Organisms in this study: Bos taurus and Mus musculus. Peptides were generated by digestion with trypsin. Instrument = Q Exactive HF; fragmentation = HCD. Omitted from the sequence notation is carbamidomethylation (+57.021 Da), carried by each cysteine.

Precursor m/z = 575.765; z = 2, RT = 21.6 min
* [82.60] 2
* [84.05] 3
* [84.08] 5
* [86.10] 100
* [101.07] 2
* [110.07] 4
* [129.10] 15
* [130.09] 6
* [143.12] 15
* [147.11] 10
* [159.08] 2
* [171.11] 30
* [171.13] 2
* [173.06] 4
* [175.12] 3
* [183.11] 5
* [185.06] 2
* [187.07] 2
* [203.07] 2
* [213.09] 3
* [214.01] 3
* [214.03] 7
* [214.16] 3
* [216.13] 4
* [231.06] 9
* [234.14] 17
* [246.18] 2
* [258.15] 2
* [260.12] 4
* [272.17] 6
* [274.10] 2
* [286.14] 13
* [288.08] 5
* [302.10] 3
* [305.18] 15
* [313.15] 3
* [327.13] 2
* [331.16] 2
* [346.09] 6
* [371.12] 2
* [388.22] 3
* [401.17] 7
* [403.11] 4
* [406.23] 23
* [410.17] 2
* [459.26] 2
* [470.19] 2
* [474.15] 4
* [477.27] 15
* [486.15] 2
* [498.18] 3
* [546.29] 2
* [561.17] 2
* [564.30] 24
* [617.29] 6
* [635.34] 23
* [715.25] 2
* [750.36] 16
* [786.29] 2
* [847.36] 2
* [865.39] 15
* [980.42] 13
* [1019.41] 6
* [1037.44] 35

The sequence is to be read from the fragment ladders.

In neutral form, the 2+ precursor at m/z 575.765 has a mass of 1149.515 Da.

Take water plus a proton (19.018) as the start and read the y series from the C-terminus:
y1 147.11: +128.09 = K
y2 234.14: +87.03 = S
y3 305.18: +71.04 = A
y4 406.23: +101.05 = T
y5 477.27: +71.04 = A
y6 564.30: +87.03 = S
y7 635.34: +71.04 = A
y8 750.36: +115.02 = D
y9 865.39: +115.03 = D
y10 980.42: +115.03 = D
y11 1037.44: +57.02 = G
Interval from the last y ion to the full peptide (MH+): 113.08 = L/I

We read the b series from the N-terminus, starting from a proton (1.007):
b2 171.11: +170.10 = tentatively A + V, or G + L/I, order unknown
b3 286.14: +115.03 = D
b4 401.17: +115.03 = D

Match: LGDDDASATASK, calculated mass 1149.515 Da. These steps cannot tell L from I.

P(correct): 99%
Marked peaks:
- y1, 147.11
- y2, 234.14
- y3, 305.18
- y4, 406.23
- y5, 477.27
- y6, 564.30
- y7, 635.34
- y8, 750.36
- y9, 865.39
- y10, 980.42
- y11, 1037.44
- b2, 171.11
- b3, 286.14
- b4, 401.17
- y1-H2O, 129.10
- y1-NH3, 130.09
- y2-H2O, 216.13
- y4-H2O, 388.22
- y5-H2O, 459.26
- y6-H2O, 546.29
- b5-H2O, 498.18
- a2, 143.12
- a3, 258.15
- internal AS, 159.08
- internal GD, 173.06
- internal DA, 187.07
- internal DD-CO, 203.07
- internal DD, 231.06
- internal SAT, 260.12
- internal DAS, 274.10
- internal GDD, 288.08
- internal DDA, 302.10
- internal ASAT, 331.16
- internal DDD, 346.09
- internal GDDD, 403.11
- imm K-NH3, 84.08
- imm L/I, 86.10